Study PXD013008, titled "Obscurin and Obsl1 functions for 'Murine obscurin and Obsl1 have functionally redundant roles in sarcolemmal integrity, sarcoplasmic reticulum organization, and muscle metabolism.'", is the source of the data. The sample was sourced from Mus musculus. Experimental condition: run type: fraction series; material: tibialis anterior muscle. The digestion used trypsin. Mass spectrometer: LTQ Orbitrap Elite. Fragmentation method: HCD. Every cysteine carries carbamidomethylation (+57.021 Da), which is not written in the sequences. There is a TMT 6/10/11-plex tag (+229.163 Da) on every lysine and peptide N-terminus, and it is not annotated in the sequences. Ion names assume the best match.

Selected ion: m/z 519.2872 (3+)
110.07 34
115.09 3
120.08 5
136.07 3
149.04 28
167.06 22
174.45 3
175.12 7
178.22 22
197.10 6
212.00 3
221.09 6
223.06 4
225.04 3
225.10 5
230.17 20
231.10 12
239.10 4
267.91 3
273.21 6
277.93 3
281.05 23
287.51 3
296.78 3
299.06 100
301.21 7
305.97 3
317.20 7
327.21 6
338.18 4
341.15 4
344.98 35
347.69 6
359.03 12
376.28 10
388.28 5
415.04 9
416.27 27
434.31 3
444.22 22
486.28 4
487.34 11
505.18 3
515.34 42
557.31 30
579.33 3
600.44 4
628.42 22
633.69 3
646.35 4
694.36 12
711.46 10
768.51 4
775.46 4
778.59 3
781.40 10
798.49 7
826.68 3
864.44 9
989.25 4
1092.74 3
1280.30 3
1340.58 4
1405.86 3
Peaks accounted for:
ion	m/z
y2 +PD	231.10
y4 +GR	444.22
y5 +L	557.31
y6 +H	694.36
y6(2+)	347.69
y7 +S	781.40
b1 +S	317.20
b2 +V	416.27
b3 +V	515.34
b4 +L	628.42
b5 +M[+15.9949]	775.46
y8-64	864.44
b5-64	711.46
b6-64	798.49
a2	388.28
a3	487.34
int(LGR)	327.21
int(SHL)	338.18
immonium H	110.07
intact tag	230.17
Suggested sequence: SVVLM[+15.9949]SHLGRPD
ID confidence: 99%
Next best: none
Mods: oxidation on M5 | Monoisotopic mass: 1554.8391 Da | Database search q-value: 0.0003 | Measured neutral mass: 1554.840 Da | Residues the ladder does not order: G9-R10, P11-D12